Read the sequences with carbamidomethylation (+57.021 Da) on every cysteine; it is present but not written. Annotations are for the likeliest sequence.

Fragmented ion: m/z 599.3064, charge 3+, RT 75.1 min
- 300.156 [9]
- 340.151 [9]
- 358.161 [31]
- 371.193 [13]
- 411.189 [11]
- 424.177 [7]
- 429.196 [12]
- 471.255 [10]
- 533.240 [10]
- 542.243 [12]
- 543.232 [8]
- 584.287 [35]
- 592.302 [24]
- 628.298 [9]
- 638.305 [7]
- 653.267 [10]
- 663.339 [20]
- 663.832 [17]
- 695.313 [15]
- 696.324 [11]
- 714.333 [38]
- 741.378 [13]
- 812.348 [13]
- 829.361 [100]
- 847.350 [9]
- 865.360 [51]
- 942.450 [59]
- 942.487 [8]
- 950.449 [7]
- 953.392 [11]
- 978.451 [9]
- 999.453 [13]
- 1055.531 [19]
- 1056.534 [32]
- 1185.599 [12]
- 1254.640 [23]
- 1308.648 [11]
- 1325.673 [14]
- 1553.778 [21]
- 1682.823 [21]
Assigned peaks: 358.161 b3 | 592.302 y9++ | 1254.640 y10 | 1682.823 y14 | 1553.778 y13 | 663.339 y11++ | 1325.673 y11 | 371.193 internal DIAA | 1308.648 y11-NH3 | 696.324 y5-NH3 | 300.156 internal DIA | 340.151 b3-H2O
First choice: LEDIAAELIDQCLHR
Posterior probability: 90%
Calculated monoisotopic mass: 1794.8934 Da | Share of listed intensity explained: 27% | Stretches of unproven order: E7-R15

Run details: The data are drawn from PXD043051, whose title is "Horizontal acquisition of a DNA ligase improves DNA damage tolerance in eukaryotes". The material is from Adineta vaga. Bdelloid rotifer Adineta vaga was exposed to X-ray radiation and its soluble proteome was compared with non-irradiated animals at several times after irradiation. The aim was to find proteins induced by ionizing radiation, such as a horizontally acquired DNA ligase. For digestion, trypsin was used. Data were collected on timsTOF Pro.